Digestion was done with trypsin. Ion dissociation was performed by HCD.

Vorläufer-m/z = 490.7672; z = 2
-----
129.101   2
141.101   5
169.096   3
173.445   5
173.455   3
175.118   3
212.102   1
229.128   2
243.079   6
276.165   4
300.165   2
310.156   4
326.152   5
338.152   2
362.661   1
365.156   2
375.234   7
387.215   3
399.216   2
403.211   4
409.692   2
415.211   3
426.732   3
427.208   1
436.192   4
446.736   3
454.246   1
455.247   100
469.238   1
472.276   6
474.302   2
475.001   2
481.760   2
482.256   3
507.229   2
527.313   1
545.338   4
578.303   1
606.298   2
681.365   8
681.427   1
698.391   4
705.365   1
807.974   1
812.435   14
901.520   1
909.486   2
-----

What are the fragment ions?
141.101 a2, 169.096 b2, 175.118 y1, 212.102 int. PN, 276.165 y2, 365.156 int. PNH[Oxidation], 375.234 y3, 436.192 b4, 446.736 y8-NH3 2+, 455.247 y8 2+, 474.302 y4, 481.760 precursor-H2O 2+, 482.256 precursor-NH3 2+, 507.229 b5, 545.338 y5, 578.303 a6, 606.298 b6, 681.365 y6-NH3, 698.391 y6, 705.365 b7, 812.435 y7, 909.486 y8

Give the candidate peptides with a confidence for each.
APNH[Oxidation]AVVTR
Conf.: 90%

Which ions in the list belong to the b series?
b2, b4, b5, b6 and b7.

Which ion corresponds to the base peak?
At m/z 455.247: y8 2+, corresponding to the last 8 residues (PNHAVVTR), charge 2+.

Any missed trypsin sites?
Count: 0.